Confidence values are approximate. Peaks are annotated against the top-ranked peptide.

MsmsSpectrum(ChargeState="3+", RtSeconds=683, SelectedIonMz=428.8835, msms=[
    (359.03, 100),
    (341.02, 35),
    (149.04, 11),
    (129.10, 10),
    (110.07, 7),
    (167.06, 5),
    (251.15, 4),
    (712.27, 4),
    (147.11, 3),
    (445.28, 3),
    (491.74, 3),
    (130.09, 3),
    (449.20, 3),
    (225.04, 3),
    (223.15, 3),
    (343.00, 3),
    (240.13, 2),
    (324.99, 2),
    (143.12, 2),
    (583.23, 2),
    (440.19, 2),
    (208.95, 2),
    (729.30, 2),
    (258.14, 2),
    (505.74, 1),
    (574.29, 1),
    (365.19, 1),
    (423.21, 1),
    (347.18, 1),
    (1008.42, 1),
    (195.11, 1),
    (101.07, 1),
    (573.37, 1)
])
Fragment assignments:
- y1, 147.11
- y4, 445.28
- y5, 573.37
- y10 2+, 574.29
- b2, 251.15
- b3, 365.19
- b5, 583.23
- b6, 712.27
- b8 2+, 449.20
- b9 2+, 505.74
- y1-H2O, 129.10
- y1-NH3, 130.09
- y2-NH3, 258.14
- b3-H2O, 347.18
- b8-H2O 2+, 440.19
- a2, 223.15
- parent-NH3 3+, 423.21
- Imm-Q, 101.07
- Imm-H, 110.07
Peptide candidates:
1. HLNC[+58.0055]GEKGIQK: firm
PTMs: carboxymethylation on C4 | Precursor mass error: -0.4 ppm | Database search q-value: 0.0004 | Protein match: Semenogelin-2 (SEMG2, Q02383) | Taxon: Homo sapiens | Residues whose order the peaks leave open: C4-G5

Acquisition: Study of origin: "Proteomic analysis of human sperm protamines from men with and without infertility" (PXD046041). Sampled organism(s): Homo sapiens. Conditions of this sample: material: sperm; extract: acid-extracted protamines, gel bands of protamine 1 and 2. The protein sample was treated with trypsin for digestion. Mass spectrometer used: Orbitrap Fusion Lumos.